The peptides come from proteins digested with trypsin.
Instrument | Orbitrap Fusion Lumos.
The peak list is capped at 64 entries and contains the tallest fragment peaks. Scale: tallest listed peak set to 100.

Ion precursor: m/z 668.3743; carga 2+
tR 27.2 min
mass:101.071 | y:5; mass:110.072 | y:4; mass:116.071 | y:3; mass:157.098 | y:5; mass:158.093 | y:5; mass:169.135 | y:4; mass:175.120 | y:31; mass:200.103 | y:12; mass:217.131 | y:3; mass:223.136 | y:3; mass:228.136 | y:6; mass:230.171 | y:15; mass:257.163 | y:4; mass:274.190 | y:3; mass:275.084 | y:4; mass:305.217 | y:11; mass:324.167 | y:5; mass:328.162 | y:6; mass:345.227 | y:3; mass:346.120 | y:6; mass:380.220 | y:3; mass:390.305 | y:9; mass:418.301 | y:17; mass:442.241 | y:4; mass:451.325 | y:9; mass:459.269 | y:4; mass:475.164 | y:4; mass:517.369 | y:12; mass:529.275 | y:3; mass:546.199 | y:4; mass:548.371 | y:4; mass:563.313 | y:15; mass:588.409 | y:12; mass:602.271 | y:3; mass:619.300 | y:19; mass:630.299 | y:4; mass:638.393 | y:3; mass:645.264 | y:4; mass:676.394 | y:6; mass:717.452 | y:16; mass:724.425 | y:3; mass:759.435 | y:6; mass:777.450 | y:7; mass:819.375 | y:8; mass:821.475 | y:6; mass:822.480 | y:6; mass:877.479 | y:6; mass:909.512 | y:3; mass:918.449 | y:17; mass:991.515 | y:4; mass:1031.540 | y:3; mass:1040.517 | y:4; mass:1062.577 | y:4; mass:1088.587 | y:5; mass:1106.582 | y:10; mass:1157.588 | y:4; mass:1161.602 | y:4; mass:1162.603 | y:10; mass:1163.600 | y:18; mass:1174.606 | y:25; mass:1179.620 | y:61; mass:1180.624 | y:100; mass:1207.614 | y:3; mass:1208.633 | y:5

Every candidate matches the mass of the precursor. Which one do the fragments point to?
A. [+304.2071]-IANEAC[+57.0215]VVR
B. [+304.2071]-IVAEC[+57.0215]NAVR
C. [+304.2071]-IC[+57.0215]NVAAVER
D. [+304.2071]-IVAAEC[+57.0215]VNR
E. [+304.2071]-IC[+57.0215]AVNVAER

B ([+304.2071]-IVAEC[+57.0215]NAVR). Matching the b and y ions to the spectrum gives 5 for A, 14 for B, 3 for C, 6 for D and 3 for E.

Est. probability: 99%
Annotation:
- y1-NH3, 158.093
- y1, 175.120
- y2-NH3, 257.163
- y2, 274.190
- tag ion, 305.217
- y3, 345.227
- int(C[+57.0215]NA), 346.120
- a1, 390.305
- b1, 418.301
- y4-NH3, 442.241
- y4, 459.269
- int(AEC[+57.0215]N), 475.164
- b2, 517.369
- b3, 588.409
- y5-NH3, 602.271
- y5, 619.300
- b4, 717.452
- y7, 819.375
- b5, 877.479
- y8, 918.449
- b6, 991.515
- b7, 1062.577